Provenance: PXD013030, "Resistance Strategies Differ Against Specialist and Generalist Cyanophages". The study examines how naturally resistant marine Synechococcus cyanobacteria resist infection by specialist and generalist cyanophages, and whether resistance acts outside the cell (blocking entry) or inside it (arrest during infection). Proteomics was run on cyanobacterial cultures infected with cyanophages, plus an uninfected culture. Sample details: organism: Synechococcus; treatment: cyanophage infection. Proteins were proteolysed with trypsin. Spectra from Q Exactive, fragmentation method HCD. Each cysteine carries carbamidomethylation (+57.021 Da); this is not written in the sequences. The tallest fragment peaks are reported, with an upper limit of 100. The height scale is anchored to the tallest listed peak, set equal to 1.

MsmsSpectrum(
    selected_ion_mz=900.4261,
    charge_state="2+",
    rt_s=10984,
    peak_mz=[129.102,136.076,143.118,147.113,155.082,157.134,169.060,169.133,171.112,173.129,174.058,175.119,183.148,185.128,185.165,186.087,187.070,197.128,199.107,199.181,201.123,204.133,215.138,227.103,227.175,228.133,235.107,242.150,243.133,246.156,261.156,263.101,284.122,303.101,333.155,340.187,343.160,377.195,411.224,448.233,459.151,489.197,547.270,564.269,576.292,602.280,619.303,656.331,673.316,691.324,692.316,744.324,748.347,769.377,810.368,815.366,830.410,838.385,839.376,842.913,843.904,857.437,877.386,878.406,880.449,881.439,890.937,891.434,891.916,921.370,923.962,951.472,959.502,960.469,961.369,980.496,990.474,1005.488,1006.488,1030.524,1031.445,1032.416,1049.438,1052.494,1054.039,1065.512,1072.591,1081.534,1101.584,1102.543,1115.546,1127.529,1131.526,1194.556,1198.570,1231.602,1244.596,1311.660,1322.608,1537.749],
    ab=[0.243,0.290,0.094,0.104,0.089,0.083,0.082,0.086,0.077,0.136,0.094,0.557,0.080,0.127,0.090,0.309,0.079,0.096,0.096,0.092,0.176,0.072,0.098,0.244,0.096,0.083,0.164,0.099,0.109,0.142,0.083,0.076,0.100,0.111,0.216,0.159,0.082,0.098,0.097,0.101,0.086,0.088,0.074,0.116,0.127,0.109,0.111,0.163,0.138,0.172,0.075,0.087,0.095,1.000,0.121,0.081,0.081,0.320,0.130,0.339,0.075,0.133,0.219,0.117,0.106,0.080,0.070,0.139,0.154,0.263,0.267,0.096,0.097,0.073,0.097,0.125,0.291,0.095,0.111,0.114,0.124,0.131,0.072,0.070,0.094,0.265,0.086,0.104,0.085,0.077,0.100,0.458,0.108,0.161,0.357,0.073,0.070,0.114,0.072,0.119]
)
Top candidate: DFPELAHLEESELDR [99%]
PTMs: none
Elemental formula: C78H118N20O29
Calculated monoisotopic mass: 1798.8374 Da
Precursor error: +0.2 ppm
Cleavages seen: 10 of 14
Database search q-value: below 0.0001
Residues whose order the peaks leave open: P3-E4, S11-D14
Fragment assignments: y1 at 175.119, a2 at 235.107, b2 at 263.101, PEL internal at 340.187, PELA internal at 411.224, b4 at 489.197, y9²⁺ at 564.269, b5 at 602.280, y5 at 619.303, y11²⁺ at 656.331, b6 at 673.316, y6 at 748.347, y13²⁺ at 769.377, b7 at 810.368, y14²⁺ at 842.913, y7 at 877.386, prec-NH3²⁺ at 891.916, y8 at 990.474, b9 at 1052.494, y9 at 1127.529, y10 at 1198.570, y11 at 1311.660, y13 at 1537.749